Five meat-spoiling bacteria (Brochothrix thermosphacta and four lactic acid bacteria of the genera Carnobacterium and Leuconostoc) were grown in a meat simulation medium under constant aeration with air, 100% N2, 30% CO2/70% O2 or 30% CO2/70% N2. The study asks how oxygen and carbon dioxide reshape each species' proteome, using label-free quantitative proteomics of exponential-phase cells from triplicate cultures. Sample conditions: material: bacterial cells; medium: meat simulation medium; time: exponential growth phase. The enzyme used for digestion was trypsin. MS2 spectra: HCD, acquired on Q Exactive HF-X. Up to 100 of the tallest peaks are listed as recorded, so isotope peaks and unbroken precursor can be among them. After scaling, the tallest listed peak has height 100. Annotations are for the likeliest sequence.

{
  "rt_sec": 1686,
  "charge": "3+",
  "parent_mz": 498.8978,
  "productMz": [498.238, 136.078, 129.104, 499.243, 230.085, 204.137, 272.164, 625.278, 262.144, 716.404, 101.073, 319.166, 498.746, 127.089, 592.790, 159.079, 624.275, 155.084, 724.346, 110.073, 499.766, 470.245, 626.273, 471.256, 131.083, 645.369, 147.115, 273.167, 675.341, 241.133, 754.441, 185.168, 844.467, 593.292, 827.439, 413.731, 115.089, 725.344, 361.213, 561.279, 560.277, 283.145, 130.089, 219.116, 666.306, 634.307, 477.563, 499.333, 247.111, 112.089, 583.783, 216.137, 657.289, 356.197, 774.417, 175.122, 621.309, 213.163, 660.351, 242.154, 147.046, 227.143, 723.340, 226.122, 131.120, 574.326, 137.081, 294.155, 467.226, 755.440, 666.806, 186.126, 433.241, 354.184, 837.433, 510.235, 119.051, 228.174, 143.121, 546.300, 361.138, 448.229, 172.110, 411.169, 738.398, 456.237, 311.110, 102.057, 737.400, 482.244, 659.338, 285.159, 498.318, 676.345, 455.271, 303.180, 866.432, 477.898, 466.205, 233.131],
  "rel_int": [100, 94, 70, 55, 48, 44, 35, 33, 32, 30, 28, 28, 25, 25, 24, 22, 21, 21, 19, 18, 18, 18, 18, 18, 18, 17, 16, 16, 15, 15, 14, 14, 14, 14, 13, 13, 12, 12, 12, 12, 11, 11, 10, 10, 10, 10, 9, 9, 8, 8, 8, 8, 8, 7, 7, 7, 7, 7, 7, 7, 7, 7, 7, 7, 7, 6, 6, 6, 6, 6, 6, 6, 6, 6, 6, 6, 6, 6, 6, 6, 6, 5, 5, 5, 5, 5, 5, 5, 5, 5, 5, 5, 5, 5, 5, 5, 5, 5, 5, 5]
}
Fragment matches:
147.115,y1 +K
204.137,y2 +G
319.166,y3 +D
546.300,y5 +NI
675.341,y6 +E
774.417,y7 +V
456.237,y8^2 +H
592.790,y11^2 +GTD
666.306,y12^2 +M(+15.99)
311.110,b2 +YM(+15.99)
361.138,b6^2
129.104,y1-18
130.089,y1-17
186.126,y2-18
583.783,y11-18^2
634.307,y12-64^2
247.111,b2-64
477.563,parent-64^3
411.169,int. GTDH
102.057,immonium E
110.073,immonium H
136.078,immonium Y
137.081,immonium Y 13C
477.898,parent-64^3 13C
593.292,y11^2 13C
666.806,y12^2 13C
676.345,y6 13C
Top candidate: YM(+15.99)GTDHVENIDGK
Confidence: 99%
Error: +17.3 ppm | Matched intensity: 30% | Backbone bonds with an ion: 9 of 12 | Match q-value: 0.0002 | Protein match: Chaperone protein DnaK (dnaK, A0A1D2KP24) | Residues: 70-82 | Observed mass: 1493.672 Da | Order not fixed by the main ion series: G3-D5, N9-I10
Further peaks fit a co-eluting peptide: GPQAANVVKD, charge 2, m/z 499.77; its peaks: b2 155.084, y2 262.144, b3 283.145, b4 354.184, y3 361.213, y5 574.326, y6 645.369, y7 716.404, b8 737.400, y8 844.467